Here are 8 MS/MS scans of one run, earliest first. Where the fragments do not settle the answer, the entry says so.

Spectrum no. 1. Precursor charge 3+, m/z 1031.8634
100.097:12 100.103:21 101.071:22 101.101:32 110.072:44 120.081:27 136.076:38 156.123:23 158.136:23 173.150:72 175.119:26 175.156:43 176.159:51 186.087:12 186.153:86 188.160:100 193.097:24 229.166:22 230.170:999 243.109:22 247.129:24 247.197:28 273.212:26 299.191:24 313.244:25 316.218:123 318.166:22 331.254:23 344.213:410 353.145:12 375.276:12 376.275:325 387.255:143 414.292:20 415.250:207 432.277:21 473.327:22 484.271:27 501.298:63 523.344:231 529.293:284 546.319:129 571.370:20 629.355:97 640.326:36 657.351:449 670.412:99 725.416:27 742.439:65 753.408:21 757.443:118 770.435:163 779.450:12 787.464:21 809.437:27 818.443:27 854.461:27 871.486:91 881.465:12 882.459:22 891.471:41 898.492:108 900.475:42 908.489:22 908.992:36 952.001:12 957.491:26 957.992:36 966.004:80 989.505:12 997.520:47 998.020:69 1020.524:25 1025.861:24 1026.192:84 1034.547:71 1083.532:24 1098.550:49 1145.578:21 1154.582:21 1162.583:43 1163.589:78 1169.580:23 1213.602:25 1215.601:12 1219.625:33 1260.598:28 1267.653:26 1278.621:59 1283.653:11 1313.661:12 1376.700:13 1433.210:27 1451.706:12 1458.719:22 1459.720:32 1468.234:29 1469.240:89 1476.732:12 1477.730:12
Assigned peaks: 230.170 (whole tag), 657.351 (b_4), 344.213 (b_1), 376.275 (y_1), 529.293 (b_3), 523.344 (y_2), 415.250 (b_2), 770.435 (b_5), 387.255 (a_2), 316.218 (a_1), 757.443 (y_4), 898.492 (b_6), 670.412 (y_3), 629.355 (a_4), 871.486 (y_5), 1026.192 (parent-NH3^3), 966.004 (b_13^2), 1163.589 (y_7), 1034.547 (y_6), 998.020 (y_12^2 M+1), 742.439 (a_5), 501.298 (a_3), 1098.550 (y_14^2), 997.520 (y_12^2), 1162.583 (y_15^2), 136.076 (imm(Y)), 640.326 (b_4-NH3), 957.992 (b_13-NH3^2 M+1), 908.992 (b_12-H2O^2 M+1), 1459.720 (b_11-H2O M+1), 1260.598 (y_8), 854.461 (y_5-NH3), 809.437 (y_9^2), 120.081 (imm(F)), 957.491 (b_13-NH3^2), 1083.532 (b_8-NH3), 1025.861 (parent-H2O^3), 1458.719 (b_11-H2O), 101.071 (imm(Q)), 908.489 (b_12-H2O^2), 882.459 (y_10-NH3^2), 243.109 (int NQ), 1145.578 (y_7-H2O), 753.408 (b_5-NH3), 881.465 (b_6-NH3), 186.087 (int AN), 1477.730 (b_11 M+1), 1476.732 (b_11), 1313.661 (b_10)
Possible sequences:
1. [TMT6plex]-NANQIQSDNVYK[TMT6plex]D[Dehydrated]EYNSFFK[TMT6plex], 55%
2. [TMT6plex]-NANQIQSD[Dehydrated]NVYK[TMT6plex]DEYNSFFK[TMT6plex], 5%
These differ only in where the modification sits.
Observed mass: 3092.568 Da

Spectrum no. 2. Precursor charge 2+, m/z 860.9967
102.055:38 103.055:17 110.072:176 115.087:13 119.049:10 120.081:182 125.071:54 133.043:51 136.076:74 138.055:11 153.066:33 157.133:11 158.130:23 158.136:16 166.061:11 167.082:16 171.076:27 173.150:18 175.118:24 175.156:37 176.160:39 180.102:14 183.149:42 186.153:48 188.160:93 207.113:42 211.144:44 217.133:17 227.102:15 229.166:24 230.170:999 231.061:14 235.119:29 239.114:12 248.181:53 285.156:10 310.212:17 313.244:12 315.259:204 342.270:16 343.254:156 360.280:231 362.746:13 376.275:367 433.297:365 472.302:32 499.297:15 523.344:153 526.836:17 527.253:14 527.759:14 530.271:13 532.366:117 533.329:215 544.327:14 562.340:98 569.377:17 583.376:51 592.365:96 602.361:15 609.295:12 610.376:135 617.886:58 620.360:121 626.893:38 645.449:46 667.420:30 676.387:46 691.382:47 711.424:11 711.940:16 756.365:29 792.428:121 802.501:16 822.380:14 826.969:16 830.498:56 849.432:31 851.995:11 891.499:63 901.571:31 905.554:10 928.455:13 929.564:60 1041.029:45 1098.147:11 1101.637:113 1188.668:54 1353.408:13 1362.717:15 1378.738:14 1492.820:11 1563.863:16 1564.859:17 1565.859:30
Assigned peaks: 230.170 (whole tag), 376.275 (y_1), 433.297 (y_2), 533.329 (b_2), 315.259 (a_1), 343.254 (b_1), 620.360 (b_3), 792.428 (y_5), 1101.637 (y_8), 562.340 (y_3), 592.365 (a_3), 891.499 (y_6), 929.564 (b_6), 830.498 (b_5), 1188.668 (y_9), 691.382 (y_4), 102.055 (imm(E)), 901.571 (a_6), 310.212 (int PLV), 802.501 (a_5), 544.327 (y_3-H2O), 1378.738 (y_10), 851.995 (parent-H2O^2)
Possible sequences:
1. [TMT6plex]-IW[Trp->Kynurenin]SPLVTEEGK[TMT6plex], 90%
Mods: a TMT 6/10/11-plex tag on the N-terminus, oxidation to kynurenine on W2 and a TMT 6/10/11-plex tag on K11
Chemical formula: C73[13C]8H131N15[15N]2O23
Calculated mass: 1719.9813 Da
Cleavages seen: 9 of 10
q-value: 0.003
Source protein: PDZ and LIM domain protein 1 (Pdlim1, O70400)
Residues: 88-98
Observed mass: 1719.979 Da
Stretches of unproven order: P4-L5

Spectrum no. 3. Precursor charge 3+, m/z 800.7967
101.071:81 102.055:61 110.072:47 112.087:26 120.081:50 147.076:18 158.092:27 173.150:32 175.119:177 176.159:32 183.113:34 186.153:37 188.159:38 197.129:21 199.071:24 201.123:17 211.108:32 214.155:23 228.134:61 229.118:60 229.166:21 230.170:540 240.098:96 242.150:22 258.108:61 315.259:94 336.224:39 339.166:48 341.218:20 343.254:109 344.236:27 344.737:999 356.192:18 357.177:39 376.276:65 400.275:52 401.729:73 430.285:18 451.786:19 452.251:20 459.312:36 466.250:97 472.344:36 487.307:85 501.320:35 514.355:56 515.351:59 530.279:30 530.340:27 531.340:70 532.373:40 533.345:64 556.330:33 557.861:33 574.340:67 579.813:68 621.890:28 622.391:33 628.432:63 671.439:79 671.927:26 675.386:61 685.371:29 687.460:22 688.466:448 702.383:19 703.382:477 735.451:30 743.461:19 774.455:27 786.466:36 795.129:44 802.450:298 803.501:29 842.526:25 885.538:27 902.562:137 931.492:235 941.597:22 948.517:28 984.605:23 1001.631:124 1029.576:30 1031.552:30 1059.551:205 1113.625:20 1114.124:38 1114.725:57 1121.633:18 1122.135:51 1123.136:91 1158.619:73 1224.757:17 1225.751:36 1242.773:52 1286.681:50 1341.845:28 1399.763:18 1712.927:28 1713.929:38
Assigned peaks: nothing assigned
Possible sequences: unassigned
Observed mass: 2399.368 Da

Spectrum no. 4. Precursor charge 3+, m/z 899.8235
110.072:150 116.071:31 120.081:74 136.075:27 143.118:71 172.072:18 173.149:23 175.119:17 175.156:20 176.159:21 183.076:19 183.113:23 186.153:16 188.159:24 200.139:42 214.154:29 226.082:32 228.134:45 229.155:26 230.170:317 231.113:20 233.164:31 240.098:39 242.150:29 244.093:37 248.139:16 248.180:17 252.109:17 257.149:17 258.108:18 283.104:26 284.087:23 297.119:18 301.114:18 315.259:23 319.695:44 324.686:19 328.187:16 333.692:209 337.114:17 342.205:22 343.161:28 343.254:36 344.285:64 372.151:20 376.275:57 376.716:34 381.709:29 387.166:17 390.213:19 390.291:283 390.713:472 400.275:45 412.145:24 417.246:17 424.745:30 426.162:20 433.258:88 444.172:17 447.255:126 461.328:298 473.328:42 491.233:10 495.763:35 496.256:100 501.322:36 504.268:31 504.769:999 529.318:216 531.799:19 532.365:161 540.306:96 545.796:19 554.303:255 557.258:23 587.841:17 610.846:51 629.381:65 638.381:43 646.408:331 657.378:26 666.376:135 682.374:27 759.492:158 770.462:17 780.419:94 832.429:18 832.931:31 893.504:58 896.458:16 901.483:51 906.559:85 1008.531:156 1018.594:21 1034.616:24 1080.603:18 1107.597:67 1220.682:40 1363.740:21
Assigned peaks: nothing assigned
Possible sequences: not identified
Observed mass: 2696.449 Da

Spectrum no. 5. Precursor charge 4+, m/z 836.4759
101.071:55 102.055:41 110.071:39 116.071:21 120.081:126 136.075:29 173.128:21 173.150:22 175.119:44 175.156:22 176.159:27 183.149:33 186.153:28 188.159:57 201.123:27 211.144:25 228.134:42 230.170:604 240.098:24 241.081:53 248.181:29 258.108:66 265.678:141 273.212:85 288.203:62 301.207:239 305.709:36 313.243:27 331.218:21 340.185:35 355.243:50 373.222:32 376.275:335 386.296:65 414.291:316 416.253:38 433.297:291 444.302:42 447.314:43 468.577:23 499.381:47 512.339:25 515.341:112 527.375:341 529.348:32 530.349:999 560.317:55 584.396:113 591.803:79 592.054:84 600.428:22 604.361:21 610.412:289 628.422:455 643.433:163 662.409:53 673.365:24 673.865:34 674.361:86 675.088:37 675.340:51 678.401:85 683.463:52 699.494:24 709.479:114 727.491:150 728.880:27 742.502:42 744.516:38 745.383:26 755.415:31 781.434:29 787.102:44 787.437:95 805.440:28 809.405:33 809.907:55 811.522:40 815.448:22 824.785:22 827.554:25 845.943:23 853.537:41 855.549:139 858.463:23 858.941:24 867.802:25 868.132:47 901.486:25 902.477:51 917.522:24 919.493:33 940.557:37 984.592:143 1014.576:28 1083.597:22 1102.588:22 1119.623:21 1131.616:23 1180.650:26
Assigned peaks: 530.349 (y_3), 230.170 (whole tag), 628.422 (b_4), 527.375 (b_3), 376.275 (y_1), 414.291 (b_2), 433.297 (y_2), 610.412 (b_4-H2O), 301.207 (b_1), 643.433 (y_4), 727.491 (b_5), 984.592 (b_7), 265.678 (y_3^2), 855.549 (b_6), 120.081 (imm(F)), 709.479 (b_5-H2O), 787.437 (y_17^3 M+1), 273.212 (a_1), 258.108 (int QE), 386.296 (a_2), 560.317 (y_8^2), 101.071 (imm(Q)), 499.381 (a_3), 787.102 (y_17^3), 742.502 (y_5), 228.134 (int VQ), 102.055 (imm(E)), 340.185 (int EPL), 673.865 (y_10^2 M+1), 183.149 (int PL-CO), 201.123 (int TV), 728.880 (y_11-H2O^2), 211.144 (int PL), 827.554 (a_6), 512.339 (y_3-H2O), 673.365 (y_10^2), 240.098 (int QE-H2O), 699.494 (a_5), 917.522 (int PSFVK[TMT6plex]E), 1131.616 (y_16^2), 600.428 (a_4), 1119.623 (y_8), 173.128 (int TV-CO)
Possible sequences:
1. [TMT6plex]-ALLTVQEPPSFVK[TMT6plex]EPEPLEVLPGK[TMT6plex] and a calcium ion in place of two protons (+37.947 Da), position not fixed by the fragments, 90%
Source protein: Titin (Ttn, A2ASS6)
Residues: 6773-6796
Observed mass: 3341.874 Da

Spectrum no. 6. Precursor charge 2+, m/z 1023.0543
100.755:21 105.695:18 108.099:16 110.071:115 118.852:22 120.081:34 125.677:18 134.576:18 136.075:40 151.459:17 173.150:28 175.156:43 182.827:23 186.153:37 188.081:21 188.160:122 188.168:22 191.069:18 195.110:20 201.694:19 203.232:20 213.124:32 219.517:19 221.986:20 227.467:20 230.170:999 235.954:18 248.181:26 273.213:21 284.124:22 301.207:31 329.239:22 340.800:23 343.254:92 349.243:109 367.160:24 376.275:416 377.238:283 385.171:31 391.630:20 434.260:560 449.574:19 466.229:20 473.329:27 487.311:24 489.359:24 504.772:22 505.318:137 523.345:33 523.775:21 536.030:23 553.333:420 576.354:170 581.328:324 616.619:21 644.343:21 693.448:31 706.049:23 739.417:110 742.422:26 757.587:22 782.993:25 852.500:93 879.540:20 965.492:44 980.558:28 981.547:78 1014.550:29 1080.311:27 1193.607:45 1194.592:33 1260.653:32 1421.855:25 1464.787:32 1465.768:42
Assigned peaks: 230.170 (whole tag), 434.260 (b_2), 553.333 (a_3), 376.275 (y_1), 581.328 (b_3), 377.238 (b_1), 576.354 (y_3), 505.318 (y_2), 739.417 (y_4), 349.243 (a_1), 852.500 (y_5), 981.547 (y_6), 1193.607 (b_9), 965.492 (b_7), 136.075 (imm(Y)), 120.081 (imm(F)), 1464.787 (y_11), 385.171 (int PE[Methyl]GS), 487.311 (y_2-H2O)
Possible sequences:
1. [TMT6plex]-FGFPE[Methyl]GSVELYAEK[TMT6plex], 85%
Mods: a TMT 6/10/11-plex tag on the N-terminus, methylation on E5 and a TMT 6/10/11-plex tag on K14
Chemical formula: C91[13C]8H147N17[15N]2O27
Calculated mass: 2044.0923 Da
Cleavages seen: 10 of 13
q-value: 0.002
Source protein: Small ribosomal subunit protein uS3 (Rps3, P62908)
Residues: 77-90
Observed mass: 2044.094 Da
Stretches of unproven order: P4-S7

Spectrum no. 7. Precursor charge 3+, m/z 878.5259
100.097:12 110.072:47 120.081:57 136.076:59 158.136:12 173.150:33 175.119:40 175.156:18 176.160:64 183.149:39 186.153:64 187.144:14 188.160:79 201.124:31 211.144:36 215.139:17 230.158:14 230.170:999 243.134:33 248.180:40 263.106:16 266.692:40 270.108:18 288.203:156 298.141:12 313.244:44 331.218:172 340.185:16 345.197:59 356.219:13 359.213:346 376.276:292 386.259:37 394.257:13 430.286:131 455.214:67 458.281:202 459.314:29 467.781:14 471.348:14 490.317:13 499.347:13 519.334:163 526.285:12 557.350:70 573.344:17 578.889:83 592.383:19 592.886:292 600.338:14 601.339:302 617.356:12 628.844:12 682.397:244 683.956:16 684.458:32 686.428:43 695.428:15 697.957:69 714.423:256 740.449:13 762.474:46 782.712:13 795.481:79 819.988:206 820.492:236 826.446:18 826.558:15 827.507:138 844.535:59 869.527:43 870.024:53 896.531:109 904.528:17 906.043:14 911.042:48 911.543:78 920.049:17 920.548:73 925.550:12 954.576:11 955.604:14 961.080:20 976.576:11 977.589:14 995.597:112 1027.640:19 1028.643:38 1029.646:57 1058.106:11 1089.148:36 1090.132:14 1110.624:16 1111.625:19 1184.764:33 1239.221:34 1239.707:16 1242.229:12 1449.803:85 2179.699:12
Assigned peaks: 230.170 (whole tag), 359.213 (b_1), 601.339 (b_3), 592.886 (b_6^2), 376.276 (y_1), 714.423 (b_4), 682.397 (y_3), 820.492 (b_10^2 M+1), 819.988 (b_10^2), 458.281 (b_2), 331.218 (a_1), 519.334 (y_2), 827.507 (b_5), 430.286 (a_2), 995.597 (y_6), 896.531 (y_5), 1449.803 (y_10), 795.481 (y_4), 911.543 (b_12-H2O^2 M+1), 697.957 (b_8^2), 455.214 (int PIED), 136.076 (imm(Y)), 870.024 (b_11^2 M+1), 911.042 (b_12-H2O^2), 762.474 (b_9^2), 686.428 (a_4), 869.527 (b_11^2), 183.149 (int PI-CO), 211.144 (int PI), 243.134 (int VE[Methyl]), 1184.764 (b_6), 201.124 (int VT), 1111.625 (y_7 M+1), 573.344 (a_3), 920.049 (b_12^2), 215.139 (int TI), 340.185 (int PIE), 1110.624 (y_7), 187.144 (int TI-CO), 471.348 (int LK[TMT6plex]), 977.589 (y_6-H2O), 356.219 (int VE[Methyl]L)
Possible sequences:
1. [TMT6plex]-EVE[Methyl]LLK[TMT6plex]PIEDVTIYE[Methyl]K[TMT6plex], 90%
Mods: a TMT 6/10/11-plex tag on the N-terminus, methylation on E3, a TMT 6/10/11-plex tag on K6, methylation on E15 and a TMT 6/10/11-plex tag on K16
Chemical formula: C114[13C]12H208N21[15N]3O35
Calculated mass: 2632.5548 Da
Cleavages seen: 14 of 15
Source protein: Titin (Ttn, A2ASS6)
Residues: 13185-13200
Observed mass: 2632.556 Da
Stretches of unproven order: P7-I8

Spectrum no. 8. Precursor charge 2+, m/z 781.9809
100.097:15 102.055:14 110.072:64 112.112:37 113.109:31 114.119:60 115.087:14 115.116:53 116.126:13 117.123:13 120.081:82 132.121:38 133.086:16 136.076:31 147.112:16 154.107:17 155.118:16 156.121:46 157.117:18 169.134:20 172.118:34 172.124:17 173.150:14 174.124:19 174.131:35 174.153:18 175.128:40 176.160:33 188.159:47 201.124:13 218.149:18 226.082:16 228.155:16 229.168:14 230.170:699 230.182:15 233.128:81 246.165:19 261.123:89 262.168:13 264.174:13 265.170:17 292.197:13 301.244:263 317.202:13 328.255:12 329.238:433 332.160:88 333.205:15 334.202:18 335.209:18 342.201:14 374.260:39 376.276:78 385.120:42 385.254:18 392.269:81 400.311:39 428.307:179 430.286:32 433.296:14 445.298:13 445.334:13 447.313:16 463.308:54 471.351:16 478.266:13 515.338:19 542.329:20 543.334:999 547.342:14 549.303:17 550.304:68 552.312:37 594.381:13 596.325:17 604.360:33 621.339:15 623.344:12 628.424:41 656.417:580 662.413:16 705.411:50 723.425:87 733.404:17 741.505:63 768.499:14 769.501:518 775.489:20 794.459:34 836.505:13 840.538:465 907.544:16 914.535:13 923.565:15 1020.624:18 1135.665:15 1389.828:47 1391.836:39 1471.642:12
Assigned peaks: 543.334 (b_3), 230.170 (whole tag), 656.417 (b_4), 769.501 (b_5), 840.538 (b_6), 329.238 (b_1), 301.244 (a_1), 428.307 (b_2), 723.425 (y_4), 376.276 (y_1), 741.505 (a_5), 705.411 (y_4-H2O), 628.424 (a_4), 400.311 (a_2), 794.459 (y_5), 430.286 (y_2-NH3), 136.076 (imm(Y)), 515.338 (a_3), 1020.624 (y_7), 907.544 (y_6), 447.313 (y_2), 1135.665 (y_8), 342.201 (int DLL)
Possible sequences:
1. [TMT6plex]-VVDLLAP[Oxidation]YAK[TMT6plex], 70%
Observed mass: 1561.947 Da

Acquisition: The biological source of the sample is Mus musculus. The proteins underwent trypsin digestion. Peptides were fragmented with HCD and the spectra were recorded on Q Exactive.